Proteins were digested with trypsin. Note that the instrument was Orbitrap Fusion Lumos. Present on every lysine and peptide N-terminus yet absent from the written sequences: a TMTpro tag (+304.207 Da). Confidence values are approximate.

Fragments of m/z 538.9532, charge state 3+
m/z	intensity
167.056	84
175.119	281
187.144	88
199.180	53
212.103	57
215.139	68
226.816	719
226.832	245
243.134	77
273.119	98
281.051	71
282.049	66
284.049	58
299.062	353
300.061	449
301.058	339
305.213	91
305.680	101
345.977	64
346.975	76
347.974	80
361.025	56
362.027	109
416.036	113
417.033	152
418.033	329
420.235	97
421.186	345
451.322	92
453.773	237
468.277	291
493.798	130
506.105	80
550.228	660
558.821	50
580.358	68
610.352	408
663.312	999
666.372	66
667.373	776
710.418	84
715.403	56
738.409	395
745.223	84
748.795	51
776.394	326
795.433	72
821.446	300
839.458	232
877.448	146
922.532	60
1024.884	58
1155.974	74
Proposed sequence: YAAGATLIEMDR, 65%; else YAAGATLLEMDR, 35%
These differ only by I and L, which have the same mass.
Precursor neutral mass: 1613.838 Da
Annotation for the first candidate:
y1	175.119
internal TL-CO	187.144
internal TL	215.139
internal IE	243.134
y2-NH3	273.119
intact tag	305.213
y3	421.186
b1	468.277
y4	550.228
b3	610.352
y5	663.312
b4	667.373
a5	710.418
b5	738.409
y6	776.394
b6-H2O	821.446
b6	839.458
y7	877.448